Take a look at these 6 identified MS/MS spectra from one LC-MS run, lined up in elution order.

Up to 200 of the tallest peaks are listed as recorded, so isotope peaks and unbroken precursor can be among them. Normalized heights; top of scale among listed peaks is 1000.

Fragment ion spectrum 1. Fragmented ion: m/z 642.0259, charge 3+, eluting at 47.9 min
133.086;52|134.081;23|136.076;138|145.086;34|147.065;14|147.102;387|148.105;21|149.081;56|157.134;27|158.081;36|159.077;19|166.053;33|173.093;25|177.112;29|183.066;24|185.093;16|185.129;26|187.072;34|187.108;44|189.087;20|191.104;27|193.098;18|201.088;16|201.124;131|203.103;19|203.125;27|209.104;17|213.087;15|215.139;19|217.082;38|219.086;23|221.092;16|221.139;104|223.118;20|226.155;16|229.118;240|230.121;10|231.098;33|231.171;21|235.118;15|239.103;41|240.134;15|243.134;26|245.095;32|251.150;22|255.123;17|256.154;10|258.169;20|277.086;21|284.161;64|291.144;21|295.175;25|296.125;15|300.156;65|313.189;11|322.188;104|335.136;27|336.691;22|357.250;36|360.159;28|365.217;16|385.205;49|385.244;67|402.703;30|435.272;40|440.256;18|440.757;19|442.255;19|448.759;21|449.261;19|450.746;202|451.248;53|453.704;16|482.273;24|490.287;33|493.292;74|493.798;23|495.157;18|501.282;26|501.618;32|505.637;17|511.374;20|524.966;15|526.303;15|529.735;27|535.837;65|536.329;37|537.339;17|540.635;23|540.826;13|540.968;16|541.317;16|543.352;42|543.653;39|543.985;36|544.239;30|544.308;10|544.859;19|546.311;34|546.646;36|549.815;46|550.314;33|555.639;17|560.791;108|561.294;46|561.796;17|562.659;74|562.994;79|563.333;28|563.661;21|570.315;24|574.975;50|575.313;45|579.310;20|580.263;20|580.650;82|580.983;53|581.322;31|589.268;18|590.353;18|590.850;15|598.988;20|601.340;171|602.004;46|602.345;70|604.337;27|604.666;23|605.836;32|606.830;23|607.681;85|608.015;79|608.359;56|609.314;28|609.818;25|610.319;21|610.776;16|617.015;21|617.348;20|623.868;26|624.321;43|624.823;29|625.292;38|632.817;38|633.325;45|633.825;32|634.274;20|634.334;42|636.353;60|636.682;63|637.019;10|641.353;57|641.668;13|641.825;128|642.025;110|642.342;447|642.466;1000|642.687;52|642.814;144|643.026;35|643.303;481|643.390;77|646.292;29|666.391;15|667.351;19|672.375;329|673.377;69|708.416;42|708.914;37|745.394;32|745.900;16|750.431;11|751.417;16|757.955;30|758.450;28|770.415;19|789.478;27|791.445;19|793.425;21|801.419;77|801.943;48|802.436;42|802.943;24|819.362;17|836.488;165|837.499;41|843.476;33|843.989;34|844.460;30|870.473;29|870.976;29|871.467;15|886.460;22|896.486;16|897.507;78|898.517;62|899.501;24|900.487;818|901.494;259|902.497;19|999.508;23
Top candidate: IAHLFKQNKVVHVNGYG
Match probability: 0.90
Chemical formula: C89H138N26O22; Intensity explained: 11%; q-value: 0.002; Taxon: Homo sapiens
Explained peaks: 136.076 is imm. Y | 157.134 is a2+ | 185.129 is b2+ | 221.092 is y2-H2O+ | 239.103 is y2+ | 296.125 is y3+ | 322.188 is b3+ | 435.272 is b4+ | 540.826 is b9++ | 580.650 is y15+++ | 580.983 is y15+++ iso1 | 581.322 is y15+++ iso2 | 590.353 is b10++ | 590.850 is b10++ iso1 | 636.353 is p-NH3+++ | 636.682 is p-NH3+++ iso1 | 637.019 is p-NH3+++ iso2 | 642.025 is p+++ | 646.292 is y6+ | 708.416 is b12++ | 708.914 is b12++ iso1 | 745.394 is y13++ | 745.900 is y13++ iso1 | 757.955 is b13++ | 758.450 is b13++ iso1 | 793.425 is y14-NH3++ | 801.943 is y14++ | 843.476 is b15++ | 870.473 is y15++ | 870.976 is y15++ iso1

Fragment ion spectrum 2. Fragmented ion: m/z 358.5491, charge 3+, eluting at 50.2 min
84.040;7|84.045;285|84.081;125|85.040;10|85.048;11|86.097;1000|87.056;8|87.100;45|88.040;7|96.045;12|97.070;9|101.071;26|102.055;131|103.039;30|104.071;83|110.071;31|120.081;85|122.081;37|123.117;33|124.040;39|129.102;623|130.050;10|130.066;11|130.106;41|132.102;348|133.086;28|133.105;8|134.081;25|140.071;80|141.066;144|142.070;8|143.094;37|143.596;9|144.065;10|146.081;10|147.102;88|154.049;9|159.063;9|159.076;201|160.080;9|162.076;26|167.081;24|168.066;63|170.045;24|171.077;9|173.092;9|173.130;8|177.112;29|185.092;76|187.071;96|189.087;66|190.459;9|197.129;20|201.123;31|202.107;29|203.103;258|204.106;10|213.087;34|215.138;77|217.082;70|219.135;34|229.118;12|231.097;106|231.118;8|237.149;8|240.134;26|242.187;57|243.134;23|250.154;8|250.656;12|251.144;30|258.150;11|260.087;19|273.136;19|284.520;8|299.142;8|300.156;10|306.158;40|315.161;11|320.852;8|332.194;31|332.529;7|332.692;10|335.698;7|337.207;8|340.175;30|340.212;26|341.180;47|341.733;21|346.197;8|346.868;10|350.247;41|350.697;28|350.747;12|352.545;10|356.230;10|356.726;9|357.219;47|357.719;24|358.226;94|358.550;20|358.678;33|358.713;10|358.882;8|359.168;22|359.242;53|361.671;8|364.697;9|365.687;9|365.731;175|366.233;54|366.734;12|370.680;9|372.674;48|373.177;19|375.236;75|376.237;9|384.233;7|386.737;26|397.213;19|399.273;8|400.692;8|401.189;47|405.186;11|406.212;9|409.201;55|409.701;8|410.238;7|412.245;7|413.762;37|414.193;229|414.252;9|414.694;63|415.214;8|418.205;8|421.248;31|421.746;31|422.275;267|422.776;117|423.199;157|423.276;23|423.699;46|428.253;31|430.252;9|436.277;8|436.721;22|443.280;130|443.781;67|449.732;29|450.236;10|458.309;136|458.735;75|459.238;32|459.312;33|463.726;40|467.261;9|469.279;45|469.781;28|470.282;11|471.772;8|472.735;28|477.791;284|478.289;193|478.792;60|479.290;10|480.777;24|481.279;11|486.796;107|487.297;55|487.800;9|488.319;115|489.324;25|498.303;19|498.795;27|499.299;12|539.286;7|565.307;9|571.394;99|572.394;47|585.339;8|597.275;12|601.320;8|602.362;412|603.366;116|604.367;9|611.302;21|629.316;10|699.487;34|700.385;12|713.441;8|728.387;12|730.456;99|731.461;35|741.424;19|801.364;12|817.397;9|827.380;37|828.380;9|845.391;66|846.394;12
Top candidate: TELKNLRSL
Match probability: 0.99
Chemical formula: C46H84N14O15; Intensity explained: 49%; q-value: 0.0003; Taxon: Homo sapiens
Explained peaks: 84.045 is imm. E-H2O | 84.081 is imm. K-NH3 | 85.048 is imm. E-H2O iso1 | 86.097 is imm. L/I | 87.056 is imm. N | 87.100 is imm. L/I iso1 | 102.055 is imm. E | 132.102 is y1+ | 133.105 is y1+ iso1 | 201.123 is y2-H2O+ | 203.103 is a2+ | 204.106 is a2+ iso1 | 213.087 is b2-H2O+ | 215.138 is int EL-CO | 219.135 is y2+ | 231.097 is b2+ | 242.187 is int LK | 243.134 is int EL | 352.545 is p-H2O+++ | 356.230 is int LKN | 356.726 is y6-H2O++ | 358.550 is p+++ | 358.882 is p+++ iso1 | 365.731 is y6++ | 366.233 is y6++ iso1 | 366.734 is y6++ iso2 | 375.236 is y3+ | 376.237 is y3+ iso1 | 384.233 is int NLR | 413.762 is y7-NH3++ | 422.275 is y7++ | 422.776 is y7++ iso1 | 423.276 is y7++ iso2 | 428.253 is b7++ | 471.772 is b8++ | 477.791 is y8-H2O++ | 478.289 is y8-H2O++ iso1 | 478.792 is y8-H2O++ iso2 | 479.290 is y8-H2O++ iso3 | 486.796 is y8++ | 487.297 is y8++ iso1 | 487.800 is y8++ iso2 | 488.319 is y4+ | 489.324 is y4+ iso1 | 585.339 is y5-NH3+ | 602.362 is y5+ | 603.366 is y5+ iso1 | 604.367 is y5+ iso2 | 730.456 is y6+ | 731.461 is y6+ iso1

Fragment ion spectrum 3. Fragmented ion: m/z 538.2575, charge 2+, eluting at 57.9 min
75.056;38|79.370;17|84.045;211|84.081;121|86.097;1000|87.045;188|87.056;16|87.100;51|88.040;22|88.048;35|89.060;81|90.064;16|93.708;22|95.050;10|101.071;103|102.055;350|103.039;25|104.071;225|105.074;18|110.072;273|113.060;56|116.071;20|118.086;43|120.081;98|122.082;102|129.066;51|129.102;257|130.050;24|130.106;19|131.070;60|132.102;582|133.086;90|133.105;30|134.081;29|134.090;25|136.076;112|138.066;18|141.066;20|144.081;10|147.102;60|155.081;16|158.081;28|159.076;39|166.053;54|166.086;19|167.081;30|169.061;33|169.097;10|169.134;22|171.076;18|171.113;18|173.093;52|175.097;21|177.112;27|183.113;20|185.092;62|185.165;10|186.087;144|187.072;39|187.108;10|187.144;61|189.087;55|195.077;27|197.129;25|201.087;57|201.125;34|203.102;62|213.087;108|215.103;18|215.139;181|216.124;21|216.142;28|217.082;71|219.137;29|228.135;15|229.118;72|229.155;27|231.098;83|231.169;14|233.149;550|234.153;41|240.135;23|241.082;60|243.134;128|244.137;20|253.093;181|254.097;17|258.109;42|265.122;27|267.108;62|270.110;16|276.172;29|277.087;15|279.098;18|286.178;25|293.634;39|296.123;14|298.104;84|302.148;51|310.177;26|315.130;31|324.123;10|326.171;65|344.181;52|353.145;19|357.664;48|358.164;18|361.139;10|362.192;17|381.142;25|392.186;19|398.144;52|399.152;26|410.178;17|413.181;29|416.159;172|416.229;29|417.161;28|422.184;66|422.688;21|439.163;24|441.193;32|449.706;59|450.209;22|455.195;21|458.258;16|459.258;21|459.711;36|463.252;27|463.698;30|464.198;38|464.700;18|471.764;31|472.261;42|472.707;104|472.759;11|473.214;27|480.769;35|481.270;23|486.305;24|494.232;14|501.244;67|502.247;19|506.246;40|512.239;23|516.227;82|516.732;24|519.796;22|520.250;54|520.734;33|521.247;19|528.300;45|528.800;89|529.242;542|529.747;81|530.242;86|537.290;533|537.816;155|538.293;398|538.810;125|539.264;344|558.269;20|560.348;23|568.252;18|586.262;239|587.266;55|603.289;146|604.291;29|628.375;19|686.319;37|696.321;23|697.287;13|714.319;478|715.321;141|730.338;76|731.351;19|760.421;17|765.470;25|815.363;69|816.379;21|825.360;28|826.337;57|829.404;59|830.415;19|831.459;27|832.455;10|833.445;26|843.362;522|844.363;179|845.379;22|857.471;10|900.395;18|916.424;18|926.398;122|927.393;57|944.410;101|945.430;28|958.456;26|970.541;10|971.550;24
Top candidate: HDYLGQETL
Match probability: 0.99
Chemical formula: C47H70N12O17; Intensity explained: 53%; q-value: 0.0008; Taxon: Homo sapiens
Explained peaks: 84.045 is imm. E-H2O | 86.097 is imm. L/I | 87.100 is imm. L/I iso1 | 88.040 is imm. D | 101.071 is imm. Q | 102.055 is imm. E | 110.072 is imm. H | 132.102 is y1+ | 133.105 is y1+ iso1 | 136.076 is imm. Y | 171.113 is int LG | 186.087 is int GQ | 203.102 is int ET-CO | 213.087 is int ET-H2O | 215.139 is y2-H2O+ | 216.142 is y2-H2O+ iso1 | 231.098 is int ET | 233.149 is y2+ | 234.153 is y2+ iso1 | 253.093 is b2+ | 254.097 is b2+ iso1 | 258.109 is int QE | 265.122 is b4++ | 279.098 is int DY | 293.634 is b5++ | 315.130 is int GQE | 344.181 is y3-H2O+ | 357.664 is b6++ | 358.164 is b6++ iso1 | 362.192 is y3+ | 398.144 is b3-H2O+ | 413.181 is b7-H2O++ | 416.159 is b3+ | 417.161 is b3+ iso1 | 422.184 is b7++ | 422.688 is b7++ iso1 | 463.698 is b8-H2O++ | 464.198 is b8-NH3++ | 464.700 is b8-NH3++ iso1 | 472.707 is b8++ | 501.244 is a4+ | 502.247 is a4+ iso1 | 529.242 is b4+ | 530.242 is b4+ iso1 | 558.269 is a5+ | 568.252 is b5-H2O+ | 586.262 is b5+ | 587.266 is b5+ iso1 | 697.287 is b6-NH3+ | 714.319 is b6+ | 715.321 is b6+ iso1 | 815.363 is a7+ | 825.360 is b7-H2O+ | 826.337 is b7-NH3+ | 843.362 is b7+ | 844.363 is b7+ iso1 | 926.398 is b8-H2O+ | 927.393 is b8-H2O+ iso1 | 944.410 is b8+

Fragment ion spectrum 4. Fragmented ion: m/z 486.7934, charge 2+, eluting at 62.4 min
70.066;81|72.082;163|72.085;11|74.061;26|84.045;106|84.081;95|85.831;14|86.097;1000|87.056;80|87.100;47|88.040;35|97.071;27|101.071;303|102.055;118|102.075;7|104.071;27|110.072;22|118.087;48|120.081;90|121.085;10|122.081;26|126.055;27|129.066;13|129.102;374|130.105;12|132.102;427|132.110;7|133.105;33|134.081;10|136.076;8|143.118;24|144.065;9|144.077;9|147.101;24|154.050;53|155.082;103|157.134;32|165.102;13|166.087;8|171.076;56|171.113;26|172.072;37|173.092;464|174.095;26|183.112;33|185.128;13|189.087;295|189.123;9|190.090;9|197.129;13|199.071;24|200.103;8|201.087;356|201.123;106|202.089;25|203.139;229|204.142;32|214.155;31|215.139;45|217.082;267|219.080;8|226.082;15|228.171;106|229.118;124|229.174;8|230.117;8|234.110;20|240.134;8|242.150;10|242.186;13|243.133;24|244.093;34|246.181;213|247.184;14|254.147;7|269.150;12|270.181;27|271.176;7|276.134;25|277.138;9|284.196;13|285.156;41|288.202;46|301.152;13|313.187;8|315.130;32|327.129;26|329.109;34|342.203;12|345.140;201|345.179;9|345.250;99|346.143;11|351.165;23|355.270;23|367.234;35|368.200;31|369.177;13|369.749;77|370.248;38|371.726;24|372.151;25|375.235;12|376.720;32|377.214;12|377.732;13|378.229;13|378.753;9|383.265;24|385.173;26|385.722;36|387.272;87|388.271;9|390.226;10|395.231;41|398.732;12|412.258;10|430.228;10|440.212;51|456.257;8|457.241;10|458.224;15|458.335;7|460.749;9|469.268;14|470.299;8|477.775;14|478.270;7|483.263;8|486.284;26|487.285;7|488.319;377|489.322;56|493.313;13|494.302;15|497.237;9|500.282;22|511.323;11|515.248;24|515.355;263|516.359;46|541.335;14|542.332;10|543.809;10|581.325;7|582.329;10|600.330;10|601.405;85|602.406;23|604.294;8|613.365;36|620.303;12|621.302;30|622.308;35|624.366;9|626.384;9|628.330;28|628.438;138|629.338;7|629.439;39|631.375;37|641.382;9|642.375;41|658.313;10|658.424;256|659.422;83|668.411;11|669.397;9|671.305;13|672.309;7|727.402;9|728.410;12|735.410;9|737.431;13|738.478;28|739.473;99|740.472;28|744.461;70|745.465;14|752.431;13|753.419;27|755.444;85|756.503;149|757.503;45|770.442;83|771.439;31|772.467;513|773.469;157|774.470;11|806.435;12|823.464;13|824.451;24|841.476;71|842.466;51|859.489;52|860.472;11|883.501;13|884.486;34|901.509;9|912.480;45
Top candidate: SEQIGIVKV
Match probability: 0.90
Chemical formula: C43H77N11O14; Intensity explained: 37%; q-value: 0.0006; Taxon: Homo sapiens
Explained peaks: 72.082 is imm. V | 84.045 is imm. E-H2O | 84.081 is imm. K-NH3 | 86.097 is imm. L/I | 87.100 is imm. L/I iso1 | 101.071 is imm. Q | 102.055 is imm. E | 102.075 is imm. Q iso1 | 118.087 is y1+ | 189.087 is a2+ | 190.090 is a2+ iso1 | 199.071 is b2-H2O+ | 217.082 is b2+ | 228.171 is y2-H2O+ | 229.174 is y2-H2O+ iso1 | 246.181 is y2+ | 247.184 is y2+ iso1 | 270.181 is int GIV | 284.196 is int IGI | 327.129 is b3-H2O+ | 345.140 is b3+ | 345.250 is y3+ | 346.143 is b3+ iso1 | 378.753 is y7++ | 383.265 is int IGIV | 412.258 is int QIGI | 430.228 is a4+ | 440.212 is b4-H2O+ | 458.224 is b4+ | 458.335 is y4+ | 497.237 is b5-H2O+ | 515.248 is b5+ | 515.355 is y5+ | 516.359 is y5+ iso1 | 628.330 is b6+ | 628.438 is y6+ | 629.338 is b6+ iso1 | 629.439 is y6+ iso1 | 727.402 is b7+ | 739.473 is y7-NH3+ | 740.472 is y7-NH3+ iso1 | 756.503 is y7+ | 757.503 is y7+ iso1
Another precursor seems to contribute: AENGLTVRL, charge 2, m/z 486.78; its peaks: 132.102 is y1+ | 201.087 is b2+ | 288.202 is y2+ | 315.130 is b3+ | 372.151 is b4+ | 387.272 is y3+ | 488.319 is y4+ | 601.405 is y5+ | 658.424 is y6+ | 772.467 is y7+ | 901.509 is y8+

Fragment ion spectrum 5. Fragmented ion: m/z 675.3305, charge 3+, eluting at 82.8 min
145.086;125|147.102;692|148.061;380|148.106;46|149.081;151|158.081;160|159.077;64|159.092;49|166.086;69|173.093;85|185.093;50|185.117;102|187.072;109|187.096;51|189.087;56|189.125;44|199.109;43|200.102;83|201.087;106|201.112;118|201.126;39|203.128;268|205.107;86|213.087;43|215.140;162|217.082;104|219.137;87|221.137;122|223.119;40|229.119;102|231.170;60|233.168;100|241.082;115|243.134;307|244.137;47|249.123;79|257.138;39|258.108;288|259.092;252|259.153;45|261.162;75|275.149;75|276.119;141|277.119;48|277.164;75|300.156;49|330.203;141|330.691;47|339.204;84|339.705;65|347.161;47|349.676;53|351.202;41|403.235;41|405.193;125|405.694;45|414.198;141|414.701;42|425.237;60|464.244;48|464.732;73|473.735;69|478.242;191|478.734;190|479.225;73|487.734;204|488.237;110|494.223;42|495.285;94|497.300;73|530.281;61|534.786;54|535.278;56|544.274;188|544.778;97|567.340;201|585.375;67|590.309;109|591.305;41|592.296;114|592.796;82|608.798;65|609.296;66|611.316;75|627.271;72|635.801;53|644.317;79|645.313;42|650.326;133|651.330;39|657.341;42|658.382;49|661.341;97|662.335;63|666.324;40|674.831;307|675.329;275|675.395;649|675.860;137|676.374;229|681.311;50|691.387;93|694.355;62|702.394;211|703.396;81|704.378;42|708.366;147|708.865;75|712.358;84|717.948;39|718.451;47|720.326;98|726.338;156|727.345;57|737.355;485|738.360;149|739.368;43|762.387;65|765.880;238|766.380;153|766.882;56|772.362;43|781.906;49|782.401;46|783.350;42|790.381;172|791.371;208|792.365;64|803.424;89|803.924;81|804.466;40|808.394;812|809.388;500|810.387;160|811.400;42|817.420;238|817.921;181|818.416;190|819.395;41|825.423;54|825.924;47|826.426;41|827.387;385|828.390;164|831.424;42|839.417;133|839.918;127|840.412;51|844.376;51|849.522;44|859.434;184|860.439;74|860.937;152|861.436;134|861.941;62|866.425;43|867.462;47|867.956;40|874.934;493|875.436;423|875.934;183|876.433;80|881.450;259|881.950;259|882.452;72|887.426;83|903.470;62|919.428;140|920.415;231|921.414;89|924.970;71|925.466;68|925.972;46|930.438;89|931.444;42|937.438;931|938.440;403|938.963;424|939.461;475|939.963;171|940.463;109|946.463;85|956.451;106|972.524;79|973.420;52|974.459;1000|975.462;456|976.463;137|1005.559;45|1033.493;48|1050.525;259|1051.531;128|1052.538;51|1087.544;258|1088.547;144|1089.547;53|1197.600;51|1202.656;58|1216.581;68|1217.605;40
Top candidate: DPEREVTFLEASRFAQE
Match probability: 0.99
Chemical formula: C88H134N24O31; Intensity explained: 58%; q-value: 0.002; Taxon: Homo sapiens
Explained peaks: 148.061 is y1+ | 159.077 is int AS | 173.093 is int EA-CO | 185.093 is a2+ | 200.102 is int AQ | 201.087 is int EA | 213.087 is b2+ | 215.140 is int LE-CO | 229.119 is int EV | 243.134 is int LE | 244.137 is int LE iso1 | 249.123 is int TF | 258.108 is y2-H2O+ | 259.092 is y2-NH3+ | 261.162 is int FL | 276.119 is y2+ | 277.119 is y2+ iso1 | 405.193 is b7-H2O++ | 405.694 is b7-H2O++ iso1 | 414.198 is b7++ | 414.701 is b7++ iso1 | 479.225 is b8-NH3++ | 487.734 is b8++ | 488.237 is b8++ iso1 | 494.223 is y4+ | 544.274 is b9++ | 544.778 is b9++ iso1 | 608.798 is b10++ | 609.296 is b10++ iso1 | 611.316 is int PEREV | 627.271 is b5+ | 635.801 is b11-NH3++ | 644.317 is b11++ | 650.326 is y5+ | 651.330 is y5+ iso1 | 675.329 is p+++ | 712.358 is int PEREVT | 720.326 is y6-NH3+ | 726.338 is b6+ | 727.345 is b6+ iso1 | 737.355 is y6+ | 738.360 is y6+ iso1 | 739.368 is y6+ iso2 | 765.880 is b13++ | 766.380 is b13++ iso1 | 766.882 is b13++ iso2 | 790.381 is y7-H2O+ | 791.371 is y7-NH3+ | 808.394 is y7+ | 809.388 is b7-H2O+ | 810.387 is b7-H2O+ iso1 | 827.387 is b7+ | 828.390 is b7+ iso1 | 839.417 is b14++ | 839.918 is b14++ iso1 | 866.425 is b15-NH3++ | 874.934 is b15++ | 875.436 is b15++ iso1 | 875.934 is b15++ iso2 | 876.433 is b15++ iso3 | 919.428 is y8-H2O+ | 920.415 is y8-NH3+ | 921.414 is y8-NH3+ iso1 | 937.438 is y8+ | 938.440 is y8+ iso1 | 938.963 is b16++ | 939.461 is b16++ iso1 | 939.963 is b16++ iso2 | 940.463 is b16++ iso3 | 946.463 is y16-NH3++ | 956.451 is b8-H2O+ | 974.459 is b8+ | 975.462 is b8+ iso1 | 976.463 is b8+ iso2 | 1033.493 is y9-NH3+ | 1050.525 is y9+ | 1051.531 is y9+ iso1 | 1052.538 is y9+ iso2 | 1087.544 is b9+ | 1088.547 is b9+ iso1 | 1089.547 is b9+ iso2 | 1197.600 is y10+ | 1216.581 is b10+

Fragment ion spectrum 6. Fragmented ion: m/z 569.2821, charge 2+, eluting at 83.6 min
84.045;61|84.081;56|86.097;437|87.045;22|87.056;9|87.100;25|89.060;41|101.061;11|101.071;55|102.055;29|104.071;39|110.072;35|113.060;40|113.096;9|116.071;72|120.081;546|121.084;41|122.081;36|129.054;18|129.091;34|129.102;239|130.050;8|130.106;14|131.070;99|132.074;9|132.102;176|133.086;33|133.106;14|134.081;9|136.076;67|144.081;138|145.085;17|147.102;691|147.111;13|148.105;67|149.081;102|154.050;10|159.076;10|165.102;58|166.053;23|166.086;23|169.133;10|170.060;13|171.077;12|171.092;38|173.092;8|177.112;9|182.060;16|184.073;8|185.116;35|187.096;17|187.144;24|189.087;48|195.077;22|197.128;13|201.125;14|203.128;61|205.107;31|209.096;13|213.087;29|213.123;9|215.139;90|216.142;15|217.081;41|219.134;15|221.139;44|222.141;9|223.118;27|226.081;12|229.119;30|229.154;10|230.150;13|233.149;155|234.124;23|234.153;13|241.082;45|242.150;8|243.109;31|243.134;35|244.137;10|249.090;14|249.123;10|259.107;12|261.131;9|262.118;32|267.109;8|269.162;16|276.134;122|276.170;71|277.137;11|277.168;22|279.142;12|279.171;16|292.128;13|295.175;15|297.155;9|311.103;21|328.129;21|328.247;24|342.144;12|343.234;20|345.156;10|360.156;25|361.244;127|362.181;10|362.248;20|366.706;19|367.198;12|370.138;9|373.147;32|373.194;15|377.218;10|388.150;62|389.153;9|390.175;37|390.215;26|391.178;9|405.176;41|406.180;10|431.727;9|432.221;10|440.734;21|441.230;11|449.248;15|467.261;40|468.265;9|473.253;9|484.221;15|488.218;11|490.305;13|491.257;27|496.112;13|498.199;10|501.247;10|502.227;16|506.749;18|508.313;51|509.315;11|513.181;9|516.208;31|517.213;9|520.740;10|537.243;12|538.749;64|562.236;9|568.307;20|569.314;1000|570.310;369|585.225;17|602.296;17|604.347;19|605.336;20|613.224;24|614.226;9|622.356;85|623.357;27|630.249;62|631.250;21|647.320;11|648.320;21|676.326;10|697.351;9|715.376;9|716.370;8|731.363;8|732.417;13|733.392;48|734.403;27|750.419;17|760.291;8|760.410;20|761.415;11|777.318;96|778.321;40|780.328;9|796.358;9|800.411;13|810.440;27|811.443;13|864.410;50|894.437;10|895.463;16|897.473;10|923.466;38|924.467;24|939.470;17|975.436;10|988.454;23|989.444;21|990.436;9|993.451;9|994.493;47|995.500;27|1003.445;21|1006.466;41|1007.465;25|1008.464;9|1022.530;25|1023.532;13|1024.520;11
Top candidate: (pyro)-QEFQNFKTL
Match probability: 0.99
Chemical formula: C53H76N12O16; Intensity explained: 39%; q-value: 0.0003; Taxon: Homo sapiens
Explained peaks: 84.045 is a1+ | 84.081 is imm. K-NH3 | 86.097 is imm. L/I | 87.056 is imm. N | 87.100 is imm. L/I iso1 | 101.071 is imm. Q | 102.055 is imm. E | 120.081 is imm. F | 121.084 is imm. F iso1 | 132.102 is y1+ | 133.106 is y1+ iso1 | 213.087 is a2+ | 215.139 is y2-H2O+ | 216.142 is y2-H2O+ iso1 | 230.150 is int KT | 233.149 is y2+ | 234.124 is int NF-CO | 234.153 is y2+ iso1 | 241.082 is b2+ | 243.109 is int QN | 262.118 is int NF | 276.134 is int FQ | 276.170 is int FK | 277.137 is int FQ iso1 | 343.234 is y3-H2O+ | 360.156 is a3+ | 361.244 is y3+ | 362.248 is y3+ iso1 | 366.706 is y6-H2O++ | 367.198 is y6-NH3++ | 370.138 is b3-H2O+ | 377.218 is int FKT | 388.150 is b3+ | 389.153 is b3+ iso1 | 390.175 is int FQN | 390.215 is int NFK | 391.178 is int FQN iso1 | 405.176 is int EFQ | 406.180 is int EFQ iso1 | 440.734 is y7-NH3++ | 449.248 is y7++ | 488.218 is a4+ | 490.305 is y4-H2O+ | 498.199 is b4-H2O+ | 508.313 is y4+ | 509.315 is y4+ iso1 | 516.208 is b4+ | 517.213 is b4+ iso1 | 537.243 is int FQNF | 604.347 is y5-H2O+ | 605.336 is y5-NH3+ | 613.224 is b5-NH3+ | 614.226 is b5-NH3+ iso1 | 622.356 is y5+ | 623.357 is y5+ iso1 | 630.249 is b5+ | 631.250 is b5+ iso1 | 733.392 is y6-NH3+ | 750.419 is y6+ | 760.291 is b6-NH3+ | 777.318 is b6+ | 778.321 is b6+ iso1 | 897.473 is y7+ | 988.454 is b8-H2O+ | 989.444 is b8-NH3+ | 1006.466 is b8+ | 1007.465 is b8+ iso1 | 1008.464 is b8+ iso2

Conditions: Derived from Homo sapiens. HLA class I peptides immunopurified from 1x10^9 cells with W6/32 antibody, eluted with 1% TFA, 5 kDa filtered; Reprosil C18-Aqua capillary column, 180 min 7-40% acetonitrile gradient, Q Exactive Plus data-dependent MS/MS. Sample details: strain: HMy2.C1R transfected with HLA-B*40:02; material: B lymphoblastoid cells; extract: HLA class I-bound peptides (W6/32 immunoaffinity, acid elution). Undigested sample; no protease applied. Which fragmentation method? HCD.